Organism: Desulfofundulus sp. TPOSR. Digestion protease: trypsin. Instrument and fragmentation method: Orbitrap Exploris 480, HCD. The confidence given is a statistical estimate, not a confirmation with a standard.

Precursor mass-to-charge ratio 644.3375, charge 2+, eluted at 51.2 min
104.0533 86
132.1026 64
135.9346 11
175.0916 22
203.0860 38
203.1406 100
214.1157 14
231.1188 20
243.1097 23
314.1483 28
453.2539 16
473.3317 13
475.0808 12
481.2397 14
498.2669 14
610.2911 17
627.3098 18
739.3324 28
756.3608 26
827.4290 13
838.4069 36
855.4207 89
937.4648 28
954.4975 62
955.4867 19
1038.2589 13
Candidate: AGNAALEEVVMAL
How sure: weak
Lower-ranked matches: AGNAAIEEVVMAL - weak
Measured neutral mass: 1286.660 Da
Peak labels for the leading candidate: imm. M = 104.0533 | y1+ = 132.1026 | int MA-CO = 175.0916 | int MA = 203.0860 | y2+ = 203.1406 | int VM = 231.1188 | b3+ = 243.1097 | b4+ = 314.1483 | b6-NH3+ = 481.2397 | b6+ = 498.2669 | b7-NH3+ = 610.2911 | b7+ = 627.3098 | b8-NH3+ = 739.3324 | b8+ = 756.3608 | a9+ = 827.4290 | b9-NH3+ = 838.4069 | b9+ = 855.4207 | b10-NH3+ = 937.4648 | b10+ = 954.4975